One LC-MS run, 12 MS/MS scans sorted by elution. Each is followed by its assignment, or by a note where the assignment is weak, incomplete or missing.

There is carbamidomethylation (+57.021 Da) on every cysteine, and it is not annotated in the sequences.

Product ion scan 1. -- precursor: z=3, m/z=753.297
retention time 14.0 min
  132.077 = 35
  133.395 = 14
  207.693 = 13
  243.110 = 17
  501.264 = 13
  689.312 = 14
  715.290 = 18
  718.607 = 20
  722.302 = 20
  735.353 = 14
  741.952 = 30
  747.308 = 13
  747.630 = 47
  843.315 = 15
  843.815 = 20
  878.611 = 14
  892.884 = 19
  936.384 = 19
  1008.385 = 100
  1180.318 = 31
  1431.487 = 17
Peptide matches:
- NQGSSVSQDSDSQGHSEDSER plus a sodium ion in place of a proton (+21.982 Da), site not determined, 0.40
Fragment annotation:
  132.077 = 35 (n/a)
  133.395 = 14 (n/a)
  207.693 = 13 (n/a)
  243.110 = 17 (b2)
  501.264 = 13 (n/a)
  689.312 = 14 (n/a)
  715.290 = 18 (y20^3+)
  718.607 = 20 (n/a)
  722.302 = 20 (y6)
  735.353 = 14 (n/a)
  741.952 = 30 (n/a)
  747.308 = 13 (prec-H2O^3+)
  747.630 = 47 (prec-NH3^3+)
  843.315 = 15 (y15^2+)
  843.815 = 20 (y15^2+ M+1)
  878.611 = 14 (n/a)
  892.884 = 19 (n/a)
  936.384 = 19 (y17^2+)
  1008.385 = 100 (y19^2+)
  1180.318 = 31 (n/a)
  1431.487 = 17 (n/a)

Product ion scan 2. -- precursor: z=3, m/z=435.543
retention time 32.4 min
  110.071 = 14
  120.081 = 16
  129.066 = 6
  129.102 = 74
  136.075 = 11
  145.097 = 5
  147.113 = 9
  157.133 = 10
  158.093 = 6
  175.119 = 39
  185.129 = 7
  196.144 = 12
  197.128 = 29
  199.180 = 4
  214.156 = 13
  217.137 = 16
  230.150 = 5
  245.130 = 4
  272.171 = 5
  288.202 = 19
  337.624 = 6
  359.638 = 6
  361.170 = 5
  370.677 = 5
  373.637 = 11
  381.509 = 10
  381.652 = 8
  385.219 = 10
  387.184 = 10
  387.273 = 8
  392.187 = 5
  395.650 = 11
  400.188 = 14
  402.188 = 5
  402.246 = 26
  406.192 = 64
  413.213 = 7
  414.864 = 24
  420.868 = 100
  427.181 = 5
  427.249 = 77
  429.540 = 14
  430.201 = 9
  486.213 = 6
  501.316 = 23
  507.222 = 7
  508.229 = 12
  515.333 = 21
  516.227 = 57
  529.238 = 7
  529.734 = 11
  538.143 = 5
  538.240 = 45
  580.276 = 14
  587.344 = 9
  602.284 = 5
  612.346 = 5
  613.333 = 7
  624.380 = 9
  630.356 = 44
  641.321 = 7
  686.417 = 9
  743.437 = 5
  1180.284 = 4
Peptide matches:
- TKYETELNLR, carrying a calcium ion in place of two protons (+37.947 Da) at an undetermined site, 0.90
Protein: Keratin, type I cytoskeletal 14 (KRT14, P02533); Location: 202-211
Fragment annotation:
  110.071 = 14 (n/a)
  120.081 = 16 (n/a)
  129.066 = 6 (n/a)
  129.102 = 74 (n/a)
  136.075 = 11 (Y immonium)
  145.097 = 5 (n/a)
  147.113 = 9 (n/a)
  157.133 = 10 (n/a)
  158.093 = 6 (y1-NH3)
  175.119 = 39 (y1)
  185.129 = 7 (n/a)
  196.144 = 12 (n/a)
  197.128 = 29 (n/a)
  199.180 = 4 (n/a)
  214.156 = 13 (n/a)
  217.137 = 16 (n/a)
  230.150 = 5 (b2)
  245.130 = 4 (n/a)
  272.171 = 5 (n/a)
  288.202 = 19 (y2)
  337.624 = 6 (n/a)
  359.638 = 6 (n/a)
  361.170 = 5 (n/a)
  370.677 = 5 (n/a)
  373.637 = 11 (n/a)
  381.509 = 10 (n/a)
  381.652 = 8 (n/a)
  385.219 = 10 (y3-NH3)
  387.184 = 10 (n/a)
  387.273 = 8 (n/a)
  392.187 = 5 (y6^2+)
  395.650 = 11 (b6^2+)
  400.188 = 14 (n/a)
  402.188 = 5 (n/a)
  402.246 = 26 (y3)
  406.192 = 64 (n/a)
  413.213 = 7 (n/a)
  414.864 = 24 (n/a)
  420.868 = 100 (n/a)
  427.181 = 5 (n/a)
  427.249 = 77 (n/a)
  429.540 = 14 (prec-H2O^3+)
  430.201 = 9 (n/a)
  486.213 = 6 (n/a)
  501.316 = 23 (n/a)
  507.222 = 7 (n/a)
  508.229 = 12 (n/a)
  515.333 = 21 (y4)
  516.227 = 57 (n/a)
  529.238 = 7 (y8-H2O^2+)
  529.734 = 11 (n/a)
  538.143 = 5 (n/a)
  538.240 = 45 (y8^2+)
  580.276 = 14 (n/a)
  587.344 = 9 (n/a)
  602.284 = 5 (y9^2+)
  612.346 = 5 (n/a)
  613.333 = 7 (n/a)
  624.380 = 9 (n/a)
  630.356 = 44 (n/a)
  641.321 = 7 (n/a)
  686.417 = 9 (n/a)
  743.437 = 5 (n/a)
  1180.284 = 4 (n/a)

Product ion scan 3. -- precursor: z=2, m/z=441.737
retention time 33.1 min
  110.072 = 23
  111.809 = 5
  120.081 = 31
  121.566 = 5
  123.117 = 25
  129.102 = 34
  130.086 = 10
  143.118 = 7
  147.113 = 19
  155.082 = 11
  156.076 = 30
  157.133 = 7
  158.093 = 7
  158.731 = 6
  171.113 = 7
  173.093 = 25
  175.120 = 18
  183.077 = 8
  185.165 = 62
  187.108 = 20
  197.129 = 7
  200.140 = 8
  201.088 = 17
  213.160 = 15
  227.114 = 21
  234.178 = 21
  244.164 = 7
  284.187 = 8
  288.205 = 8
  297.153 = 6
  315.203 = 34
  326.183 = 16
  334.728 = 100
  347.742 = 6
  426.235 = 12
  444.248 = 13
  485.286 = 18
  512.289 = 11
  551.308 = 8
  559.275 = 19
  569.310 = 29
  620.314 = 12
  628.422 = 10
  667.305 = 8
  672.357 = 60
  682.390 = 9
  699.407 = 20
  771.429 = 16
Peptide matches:
- EALGSVVAH, 0.99
Intensity explained: 22%; Cleavages seen: 6 of 8; Protein: Sulfotransferase 2B1 (SULT2B1, O00204); Location: 235-243; Termini: one end was not made by the enzyme
Fragment annotation:
  110.072 = 23 (H immonium)
  111.809 = 5 (n/a)
  120.081 = 31 (n/a)
  121.566 = 5 (n/a)
  123.117 = 25 (n/a)
  129.102 = 34 (n/a)
  130.086 = 10 (n/a)
  143.118 = 7 (n/a)
  147.113 = 19 (n/a)
  155.082 = 11 (n/a)
  156.076 = 30 (y1)
  157.133 = 7 (n/a)
  158.093 = 7 (n/a)
  158.731 = 6 (n/a)
  171.113 = 7 (n/a)
  173.093 = 25 (a2)
  175.120 = 18 (n/a)
  183.077 = 8 (b2-H2O)
  185.165 = 62 (n/a)
  187.108 = 20 (n/a)
  197.129 = 7 (n/a)
  200.140 = 8 (n/a)
  201.088 = 17 (b2)
  213.160 = 15 (n/a)
  227.114 = 21 (y2)
  234.178 = 21 (n/a)
  244.164 = 7 (n/a)
  284.187 = 8 (n/a)
  288.205 = 8 (n/a)
  297.153 = 6 (n/a)
  315.203 = 34 (n/a)
  326.183 = 16 (y3)
  334.728 = 100 (n/a)
  347.742 = 6 (n/a)
  426.235 = 12 (n/a)
  444.248 = 13 (n/a)
  485.286 = 18 (n/a)
  512.289 = 11 (y5)
  551.308 = 8 (n/a)
  559.275 = 19 (n/a)
  569.310 = 29 (y6)
  620.314 = 12 (n/a)
  628.422 = 10 (n/a)
  667.305 = 8 (n/a)
  672.357 = 60 (n/a)
  682.390 = 9 (y7)
  699.407 = 20 (n/a)
  771.429 = 16 (n/a)

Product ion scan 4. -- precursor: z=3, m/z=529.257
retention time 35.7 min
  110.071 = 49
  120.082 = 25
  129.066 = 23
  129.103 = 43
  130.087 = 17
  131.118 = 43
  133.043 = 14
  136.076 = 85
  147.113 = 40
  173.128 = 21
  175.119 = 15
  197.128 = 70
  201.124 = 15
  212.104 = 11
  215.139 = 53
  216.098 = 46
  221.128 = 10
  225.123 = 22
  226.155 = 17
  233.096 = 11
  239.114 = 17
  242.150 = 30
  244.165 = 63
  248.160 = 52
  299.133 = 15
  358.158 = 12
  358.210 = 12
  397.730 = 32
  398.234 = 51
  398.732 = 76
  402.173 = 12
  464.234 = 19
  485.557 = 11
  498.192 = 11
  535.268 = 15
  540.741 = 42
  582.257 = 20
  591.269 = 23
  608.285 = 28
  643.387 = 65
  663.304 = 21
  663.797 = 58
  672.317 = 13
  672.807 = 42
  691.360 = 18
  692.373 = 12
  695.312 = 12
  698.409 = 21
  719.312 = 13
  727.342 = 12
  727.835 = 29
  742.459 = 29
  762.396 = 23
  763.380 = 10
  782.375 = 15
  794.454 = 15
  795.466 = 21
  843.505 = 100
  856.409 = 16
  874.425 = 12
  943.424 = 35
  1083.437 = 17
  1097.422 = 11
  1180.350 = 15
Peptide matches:
- LQQDSNHAWFNPK with an M+1 precursor, 0.99
Intensity explained: 31%; Cleavages seen: 8 of 12; Protein: Gasdermin-C (GSDMC, Q9BYG8); Location: 381-393
Fragment annotation:
  110.071 = 49 (H immonium)
  120.082 = 25 (F immonium)
  129.066 = 23 (n/a)
  129.103 = 43 (y1-H2O)
  130.087 = 17 (y1-NH3)
  131.118 = 43 (n/a)
  133.043 = 14 (n/a)
  136.076 = 85 (n/a)
  147.113 = 40 (y1)
  173.128 = 21 (n/a)
  175.119 = 15 (n/a)
  197.128 = 70 (n/a)
  201.124 = 15 (n/a)
  212.104 = 11 (n/a)
  215.139 = 53 (n/a)
  216.098 = 46 (n/a)
  221.128 = 10 (n/a)
  225.123 = 22 (b2-NH3)
  226.155 = 17 (y2-H2O)
  233.096 = 11 (n/a)
  239.114 = 17 (n/a)
  242.150 = 30 (b2)
  244.165 = 63 (y2)
  248.160 = 52 (n/a)
  299.133 = 15 (n/a)
  358.158 = 12 (n/a)
  358.210 = 12 (y3)
  397.730 = 32 (n/a)
  398.234 = 51 (n/a)
  398.732 = 76 (n/a)
  402.173 = 12 (n/a)
  464.234 = 19 (n/a)
  485.557 = 11 (n/a)
  498.192 = 11 (n/a)
  535.268 = 15 (n/a)
  540.741 = 42 (b9^2+)
  582.257 = 20 (n/a)
  591.269 = 23 (n/a)
  608.285 = 28 (y10^2+)
  643.387 = 65 (n/a)
  663.304 = 21 (y11-H2O^2+)
  663.797 = 58 (y11-NH3^2+)
  672.317 = 13 (y11^2+)
  672.807 = 42 (n/a)
  691.360 = 18 (y5)
  692.373 = 12 (n/a)
  695.312 = 12 (n/a)
  698.409 = 21 (n/a)
  719.312 = 13 (n/a)
  727.342 = 12 (y12-H2O^2+)
  727.835 = 29 (y12-NH3^2+)
  742.459 = 29 (n/a)
  762.396 = 23 (y6)
  763.380 = 10 (n/a)
  782.375 = 15 (n/a)
  794.454 = 15 (n/a)
  795.466 = 21 (n/a)
  843.505 = 100 (n/a)
  856.409 = 16 (n/a)
  874.425 = 12 (n/a)
  943.424 = 35 (n/a)
  1083.437 = 17 (n/a)
  1097.422 = 11 (n/a)
  1180.350 = 15 (n/a)

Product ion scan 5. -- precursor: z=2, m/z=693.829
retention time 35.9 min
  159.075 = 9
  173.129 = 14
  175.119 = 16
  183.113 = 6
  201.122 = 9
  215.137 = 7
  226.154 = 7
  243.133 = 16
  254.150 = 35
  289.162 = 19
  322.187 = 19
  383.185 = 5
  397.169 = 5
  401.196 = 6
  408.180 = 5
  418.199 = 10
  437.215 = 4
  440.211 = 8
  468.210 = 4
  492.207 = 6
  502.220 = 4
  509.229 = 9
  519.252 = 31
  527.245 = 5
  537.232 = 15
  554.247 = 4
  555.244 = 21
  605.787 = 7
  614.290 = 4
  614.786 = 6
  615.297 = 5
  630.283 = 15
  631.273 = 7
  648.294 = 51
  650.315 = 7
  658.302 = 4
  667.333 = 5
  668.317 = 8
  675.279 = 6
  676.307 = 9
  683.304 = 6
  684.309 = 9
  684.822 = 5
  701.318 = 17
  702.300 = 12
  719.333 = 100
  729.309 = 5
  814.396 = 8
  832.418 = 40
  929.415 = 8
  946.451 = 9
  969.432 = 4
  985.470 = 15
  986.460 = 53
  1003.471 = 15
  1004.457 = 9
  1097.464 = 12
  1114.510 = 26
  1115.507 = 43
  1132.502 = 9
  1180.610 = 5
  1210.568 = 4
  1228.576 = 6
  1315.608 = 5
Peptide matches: none found

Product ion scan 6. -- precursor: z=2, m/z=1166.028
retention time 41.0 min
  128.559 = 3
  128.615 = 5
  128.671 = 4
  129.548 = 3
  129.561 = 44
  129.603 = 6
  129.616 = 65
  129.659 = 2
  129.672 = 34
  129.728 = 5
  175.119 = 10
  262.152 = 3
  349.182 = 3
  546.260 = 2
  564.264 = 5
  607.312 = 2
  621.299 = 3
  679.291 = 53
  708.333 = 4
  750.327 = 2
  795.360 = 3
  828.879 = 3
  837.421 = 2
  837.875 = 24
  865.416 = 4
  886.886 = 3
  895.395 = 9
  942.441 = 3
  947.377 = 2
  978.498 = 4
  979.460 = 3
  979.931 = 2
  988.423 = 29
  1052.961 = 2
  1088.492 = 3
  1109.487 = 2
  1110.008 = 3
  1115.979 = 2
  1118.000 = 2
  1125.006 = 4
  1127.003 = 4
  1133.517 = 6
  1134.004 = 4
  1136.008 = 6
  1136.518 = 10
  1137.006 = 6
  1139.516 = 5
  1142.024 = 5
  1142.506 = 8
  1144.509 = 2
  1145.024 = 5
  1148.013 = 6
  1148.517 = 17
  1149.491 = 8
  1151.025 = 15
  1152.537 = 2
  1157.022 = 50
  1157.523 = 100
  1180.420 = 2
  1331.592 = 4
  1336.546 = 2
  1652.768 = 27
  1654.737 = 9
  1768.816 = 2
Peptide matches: no reliable match

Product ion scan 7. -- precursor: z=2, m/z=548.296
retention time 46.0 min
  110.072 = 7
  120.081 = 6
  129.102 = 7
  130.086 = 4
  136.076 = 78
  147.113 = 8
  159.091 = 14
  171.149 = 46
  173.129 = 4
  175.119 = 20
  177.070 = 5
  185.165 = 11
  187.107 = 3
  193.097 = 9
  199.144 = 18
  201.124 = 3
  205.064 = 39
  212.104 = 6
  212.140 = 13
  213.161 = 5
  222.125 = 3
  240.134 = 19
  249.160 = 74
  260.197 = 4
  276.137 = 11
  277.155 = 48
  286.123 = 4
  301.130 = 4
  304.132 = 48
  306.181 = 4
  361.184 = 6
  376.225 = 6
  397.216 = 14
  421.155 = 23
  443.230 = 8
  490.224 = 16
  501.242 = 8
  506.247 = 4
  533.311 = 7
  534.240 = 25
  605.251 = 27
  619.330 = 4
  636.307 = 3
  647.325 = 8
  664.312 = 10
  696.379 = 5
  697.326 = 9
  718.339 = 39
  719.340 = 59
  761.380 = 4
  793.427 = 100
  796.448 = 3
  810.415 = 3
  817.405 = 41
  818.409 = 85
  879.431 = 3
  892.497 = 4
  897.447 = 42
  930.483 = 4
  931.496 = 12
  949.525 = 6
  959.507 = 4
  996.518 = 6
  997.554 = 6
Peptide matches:
- VVSLYHYSK, 0.90
Intensity explained: 20%; Cleavages seen: 5 of 8; Protein: Sulfotransferase 2B1 (SULT2B1, O00204); Location: 153-161; Termini: one end was not made by the enzyme
Fragment annotation:
  110.072 = 7 (H immonium)
  120.081 = 6 (n/a)
  129.102 = 7 (y1-H2O)
  130.086 = 4 (y1-NH3)
  136.076 = 78 (Y immonium)
  147.113 = 8 (y1)
  159.091 = 14 (n/a)
  171.149 = 46 (a2)
  173.129 = 4 (n/a)
  175.119 = 20 (n/a)
  177.070 = 5 (n/a)
  185.165 = 11 (n/a)
  187.107 = 3 (n/a)
  193.097 = 9 (n/a)
  199.144 = 18 (b2)
  201.124 = 3 (n/a)
  205.064 = 39 (n/a)
  212.104 = 6 (n/a)
  212.140 = 13 (n/a)
  213.161 = 5 (n/a)
  222.125 = 3 (n/a)
  240.134 = 19 (n/a)
  249.160 = 74 (n/a)
  260.197 = 4 (n/a)
  276.137 = 11 (n/a)
  277.155 = 48 (n/a)
  286.123 = 4 (n/a)
  301.130 = 4 (n/a)
  304.132 = 48 (n/a)
  306.181 = 4 (n/a)
  361.184 = 6 (n/a)
  376.225 = 6 (n/a)
  397.216 = 14 (n/a)
  421.155 = 23 (n/a)
  443.230 = 8 (n/a)
  490.224 = 16 (n/a)
  501.242 = 8 (n/a)
  506.247 = 4 (n/a)
  533.311 = 7 (n/a)
  534.240 = 25 (n/a)
  605.251 = 27 (n/a)
  619.330 = 4 (n/a)
  636.307 = 3 (n/a)
  647.325 = 8 (n/a)
  664.312 = 10 (n/a)
  696.379 = 5 (n/a)
  697.326 = 9 (y5)
  718.339 = 39 (n/a)
  719.340 = 59 (n/a)
  761.380 = 4 (n/a)
  793.427 = 100 (n/a)
  796.448 = 3 (n/a)
  810.415 = 3 (y6)
  817.405 = 41 (n/a)
  818.409 = 85 (n/a)
  879.431 = 3 (y7-H2O)
  892.497 = 4 (n/a)
  897.447 = 42 (y7)
  930.483 = 4 (n/a)
  931.496 = 12 (n/a)
  949.525 = 6 (n/a)
  959.507 = 4 (n/a)
  996.518 = 6 (y8)
  997.554 = 6 (n/a)

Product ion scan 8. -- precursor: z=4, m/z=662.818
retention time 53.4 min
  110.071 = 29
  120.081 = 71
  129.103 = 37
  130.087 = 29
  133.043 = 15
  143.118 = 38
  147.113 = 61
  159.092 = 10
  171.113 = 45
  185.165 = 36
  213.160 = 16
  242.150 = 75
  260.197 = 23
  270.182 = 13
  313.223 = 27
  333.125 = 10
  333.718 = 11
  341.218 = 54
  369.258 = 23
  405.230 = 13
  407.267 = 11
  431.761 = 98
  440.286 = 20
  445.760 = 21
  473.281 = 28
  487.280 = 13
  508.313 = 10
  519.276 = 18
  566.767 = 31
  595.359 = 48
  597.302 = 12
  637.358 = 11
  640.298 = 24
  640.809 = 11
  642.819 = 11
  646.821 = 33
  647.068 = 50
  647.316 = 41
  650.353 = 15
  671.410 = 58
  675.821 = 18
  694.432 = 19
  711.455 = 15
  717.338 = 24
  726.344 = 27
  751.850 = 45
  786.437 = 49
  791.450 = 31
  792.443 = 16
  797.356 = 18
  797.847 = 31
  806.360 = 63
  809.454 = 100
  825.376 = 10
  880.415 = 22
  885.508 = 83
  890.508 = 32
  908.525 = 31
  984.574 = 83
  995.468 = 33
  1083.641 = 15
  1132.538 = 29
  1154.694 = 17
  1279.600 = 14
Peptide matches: none found

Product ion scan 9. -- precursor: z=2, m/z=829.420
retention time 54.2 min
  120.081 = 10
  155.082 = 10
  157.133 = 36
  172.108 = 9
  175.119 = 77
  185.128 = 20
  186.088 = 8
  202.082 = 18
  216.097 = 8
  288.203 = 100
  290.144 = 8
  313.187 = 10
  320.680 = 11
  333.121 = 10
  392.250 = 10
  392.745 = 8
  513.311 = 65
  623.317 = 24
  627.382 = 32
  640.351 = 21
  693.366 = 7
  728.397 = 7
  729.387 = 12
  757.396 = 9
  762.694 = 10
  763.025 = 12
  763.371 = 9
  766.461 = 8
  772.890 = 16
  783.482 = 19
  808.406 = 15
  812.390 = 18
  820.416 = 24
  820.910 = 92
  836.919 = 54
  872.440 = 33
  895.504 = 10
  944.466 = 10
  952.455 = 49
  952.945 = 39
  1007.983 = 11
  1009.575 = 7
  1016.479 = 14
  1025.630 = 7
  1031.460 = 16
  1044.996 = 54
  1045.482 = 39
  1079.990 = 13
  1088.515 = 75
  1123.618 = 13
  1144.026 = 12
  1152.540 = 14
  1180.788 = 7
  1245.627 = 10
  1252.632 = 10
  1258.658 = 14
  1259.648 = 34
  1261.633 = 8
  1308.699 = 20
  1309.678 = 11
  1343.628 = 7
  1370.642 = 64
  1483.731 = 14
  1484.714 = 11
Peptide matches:
- NSMGQDLERPLELR, 0.99
Intensity explained: 41%; Cleavages seen: 7 of 13; Protein: Desmoglein-1 (DSG1, Q02413); Location: 131-144; Termini: one end was not made by the enzyme
Fragment annotation:
  120.081 = 10 (n/a)
  155.082 = 10 (n/a)
  157.133 = 36 (n/a)
  172.108 = 9 (n/a)
  175.119 = 77 (y1)
  185.128 = 20 (n/a)
  186.088 = 8 (internal GQ)
  202.082 = 18 (b2)
  216.097 = 8 (n/a)
  288.203 = 100 (y2)
  290.144 = 8 (n/a)
  313.187 = 10 (n/a)
  320.680 = 11 (n/a)
  333.121 = 10 (b3)
  392.250 = 10 (n/a)
  392.745 = 8 (n/a)
  513.311 = 65 (y8^2+)
  623.317 = 24 (n/a)
  627.382 = 32 (y5)
  640.351 = 21 (n/a)
  693.366 = 7 (n/a)
  728.397 = 7 (n/a)
  729.387 = 12 (n/a)
  757.396 = 9 (n/a)
  762.694 = 10 (n/a)
  763.025 = 12 (n/a)
  763.371 = 9 (n/a)
  766.461 = 8 (y6-NH3)
  772.890 = 16 (n/a)
  783.482 = 19 (y6)
  808.406 = 15 (n/a)
  812.390 = 18 (n/a)
  820.416 = 24 (prec-H2O^2+)
  820.910 = 92 (prec-NH3^2+)
  836.919 = 54 (n/a)
  872.440 = 33 (n/a)
  895.504 = 10 (y7-NH3)
  944.466 = 10 (n/a)
  952.455 = 49 (n/a)
  952.945 = 39 (n/a)
  1007.983 = 11 (n/a)
  1009.575 = 7 (n/a)
  1016.479 = 14 (n/a)
  1025.630 = 7 (n/a)
  1031.460 = 16 (b9)
  1044.996 = 54 (n/a)
  1045.482 = 39 (n/a)
  1079.990 = 13 (n/a)
  1088.515 = 75 (n/a)
  1123.618 = 13 (y9-NH3)
  1144.026 = 12 (n/a)
  1152.540 = 14 (n/a)
  1180.788 = 7 (n/a)
  1245.627 = 10 (n/a)
  1252.632 = 10 (n/a)
  1258.658 = 14 (n/a)
  1259.648 = 34 (n/a)
  1261.633 = 8 (n/a)
  1308.699 = 20 (y11-NH3)
  1309.678 = 11 (n/a)
  1343.628 = 7 (n/a)
  1370.642 = 64 (b12)
  1483.731 = 14 (b13)
  1484.714 = 11 (n/a)

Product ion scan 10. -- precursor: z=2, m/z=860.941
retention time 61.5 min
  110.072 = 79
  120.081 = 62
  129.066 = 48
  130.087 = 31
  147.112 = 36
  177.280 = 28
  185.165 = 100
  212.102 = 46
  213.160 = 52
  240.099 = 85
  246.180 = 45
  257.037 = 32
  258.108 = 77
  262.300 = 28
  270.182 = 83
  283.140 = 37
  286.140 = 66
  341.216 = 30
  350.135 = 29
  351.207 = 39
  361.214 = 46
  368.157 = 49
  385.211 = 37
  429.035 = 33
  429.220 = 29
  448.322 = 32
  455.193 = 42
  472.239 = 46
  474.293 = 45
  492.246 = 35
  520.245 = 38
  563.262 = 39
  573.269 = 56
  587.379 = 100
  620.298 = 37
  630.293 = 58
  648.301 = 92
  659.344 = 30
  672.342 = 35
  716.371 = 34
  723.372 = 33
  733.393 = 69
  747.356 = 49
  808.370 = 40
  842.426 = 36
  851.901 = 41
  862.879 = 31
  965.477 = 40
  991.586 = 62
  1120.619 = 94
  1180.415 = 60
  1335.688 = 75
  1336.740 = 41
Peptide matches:
- EQQSQEYQILLDVK, 0.99
Intensity explained: 30%; Cleavages seen: 8 of 13; Protein: Keratin, type I cytoskeletal 16 (KRT16, P08779); Location: 394-407; Termini: one end was not made by the enzyme
Fragment annotation:
  110.072 = 79 (n/a)
  120.081 = 62 (n/a)
  129.066 = 48 (n/a)
  130.087 = 31 (y1-NH3)
  147.112 = 36 (y1)
  177.280 = 28 (n/a)
  185.165 = 100 (n/a)
  212.102 = 46 (n/a)
  213.160 = 52 (n/a)
  240.099 = 85 (b2-H2O)
  246.180 = 45 (y2)
  257.037 = 32 (n/a)
  258.108 = 77 (b2)
  262.300 = 28 (n/a)
  270.182 = 83 (n/a)
  283.140 = 37 (n/a)
  286.140 = 66 (n/a)
  341.216 = 30 (n/a)
  350.135 = 29 (n/a)
  351.207 = 39 (n/a)
  361.214 = 46 (y3)
  368.157 = 49 (b3-H2O)
  385.211 = 37 (n/a)
  429.035 = 33 (n/a)
  429.220 = 29 (n/a)
  448.322 = 32 (n/a)
  455.193 = 42 (b4-H2O)
  472.239 = 46 (n/a)
  474.293 = 45 (y4)
  492.246 = 35 (n/a)
  520.245 = 38 (n/a)
  563.262 = 39 (n/a)
  573.269 = 56 (n/a)
  587.379 = 100 (y5)
  620.298 = 37 (n/a)
  630.293 = 58 (n/a)
  648.301 = 92 (n/a)
  659.344 = 30 (y11-H2O^2+)
  672.342 = 35 (n/a)
  716.371 = 34 (n/a)
  723.372 = 33 (y12-H2O^2+)
  733.393 = 69 (n/a)
  747.356 = 49 (n/a)
  808.370 = 40 (n/a)
  842.426 = 36 (n/a)
  851.901 = 41 (n/a)
  862.879 = 31 (n/a)
  965.477 = 40 (n/a)
  991.586 = 62 (y8)
  1120.619 = 94 (y9)
  1180.415 = 60 (n/a)
  1335.688 = 75 (n/a)
  1336.740 = 41 (n/a)

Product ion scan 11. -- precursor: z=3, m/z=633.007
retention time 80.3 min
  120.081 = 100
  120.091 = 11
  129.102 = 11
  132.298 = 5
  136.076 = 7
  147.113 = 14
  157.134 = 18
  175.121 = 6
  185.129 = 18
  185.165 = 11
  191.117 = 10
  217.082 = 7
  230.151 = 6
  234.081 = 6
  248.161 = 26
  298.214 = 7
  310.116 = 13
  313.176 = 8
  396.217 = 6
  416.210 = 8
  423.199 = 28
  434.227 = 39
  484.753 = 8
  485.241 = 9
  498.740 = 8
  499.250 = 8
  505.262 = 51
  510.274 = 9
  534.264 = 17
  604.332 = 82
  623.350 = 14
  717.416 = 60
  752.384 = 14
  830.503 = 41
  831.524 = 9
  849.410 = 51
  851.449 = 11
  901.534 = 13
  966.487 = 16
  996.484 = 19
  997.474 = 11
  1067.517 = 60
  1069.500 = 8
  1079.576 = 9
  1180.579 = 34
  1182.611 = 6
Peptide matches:
- DGHLPISEFALLVAGETK, 0.99
Intensity explained: 75%; Cleavages seen: 11 of 17; Protein: Envoplakin (EVPL, Q92817); Location: 1768-1785
Fragment annotation:
  120.081 = 100 (F immonium)
  120.091 = 11 (n/a)
  129.102 = 11 (y1-H2O)
  132.298 = 5 (n/a)
  136.076 = 7 (n/a)
  147.113 = 14 (y1)
  157.134 = 18 (internal AL-CO)
  175.121 = 6 (n/a)
  185.129 = 18 (internal AL)
  185.165 = 11 (n/a)
  191.117 = 10 (n/a)
  217.082 = 7 (internal SE)
  230.151 = 6 (y2-H2O)
  234.081 = 6 (n/a)
  248.161 = 26 (y2)
  298.214 = 7 (internal ALL)
  310.116 = 13 (b3)
  313.176 = 8 (n/a)
  396.217 = 6 (n/a)
  416.210 = 8 (y4-H2O)
  423.199 = 28 (b4)
  434.227 = 39 (y4)
  484.753 = 8 (n/a)
  485.241 = 9 (n/a)
  498.740 = 8 (b9^2+)
  499.250 = 8 (n/a)
  505.262 = 51 (y5)
  510.274 = 9 (n/a)
  534.264 = 17 (b10^2+)
  604.332 = 82 (y6)
  623.350 = 14 (n/a)
  717.416 = 60 (y7)
  752.384 = 14 (n/a)
  830.503 = 41 (y8)
  831.524 = 9 (n/a)
  849.410 = 51 (b8)
  851.449 = 11 (n/a)
  901.534 = 13 (y9)
  966.487 = 16 (n/a)
  996.484 = 19 (b9)
  997.474 = 11 (n/a)
  1067.517 = 60 (b10)
  1069.500 = 8 (n/a)
  1079.576 = 9 (n/a)
  1180.579 = 34 (n/a)
  1182.611 = 6 (n/a)

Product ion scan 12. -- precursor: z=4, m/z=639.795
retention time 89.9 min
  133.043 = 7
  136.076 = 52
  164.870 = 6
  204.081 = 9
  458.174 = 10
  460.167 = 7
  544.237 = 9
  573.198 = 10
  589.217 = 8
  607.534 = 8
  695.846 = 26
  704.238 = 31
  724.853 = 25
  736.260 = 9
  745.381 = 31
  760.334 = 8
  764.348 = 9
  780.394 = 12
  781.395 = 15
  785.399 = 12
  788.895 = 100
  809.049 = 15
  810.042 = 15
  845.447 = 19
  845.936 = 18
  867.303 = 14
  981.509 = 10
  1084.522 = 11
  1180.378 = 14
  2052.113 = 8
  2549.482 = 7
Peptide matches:
- MPCAEDYLSVVLNQLCVLHEK and a calcium ion in place of two protons (+37.947 Da), position not fixed by the fragments, 0.40
Fragment annotation:
  133.043 = 7 (C(cam) immonium)
  136.076 = 52 (Y immonium)
  164.870 = 6 (n/a)
  204.081 = 9 (n/a)
  458.174 = 10 (internal PCAE)
  460.167 = 7 (b4)
  544.237 = 9 (n/a)
  573.198 = 10 (internal PCAED)
  589.217 = 8 (b5)
  607.534 = 8 (n/a)
  695.846 = 26 (y11^2+)
  704.238 = 31 (b6)
  724.853 = 25 (n/a)
  736.260 = 9 (internal PCAEDY)
  745.381 = 31 (y12^2+)
  760.334 = 8 (n/a)
  764.348 = 9 (n/a)
  780.394 = 12 (n/a)
  781.395 = 15 (n/a)
  785.399 = 12 (n/a)
  788.895 = 100 (y13^2+)
  809.049 = 15 (y20^3+)
  810.042 = 15 (n/a)
  845.447 = 19 (n/a)
  845.936 = 18 (n/a)
  867.303 = 14 (b7)
  981.509 = 10 (n/a)
  1084.522 = 11 (y18^2+)
  1180.378 = 14 (n/a)
  2052.113 = 8 (n/a)
  2549.482 = 7 (n/a)

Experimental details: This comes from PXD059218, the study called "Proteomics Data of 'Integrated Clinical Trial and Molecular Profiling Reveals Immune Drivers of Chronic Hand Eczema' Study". The sample was taken from Homo sapiens. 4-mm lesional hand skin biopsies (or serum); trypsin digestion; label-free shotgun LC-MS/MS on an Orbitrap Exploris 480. Experimental condition: material: skin. The digestion used trypsin. Mass spectrometer: Orbitrap Exploris 480. Fragmentation method: HCD.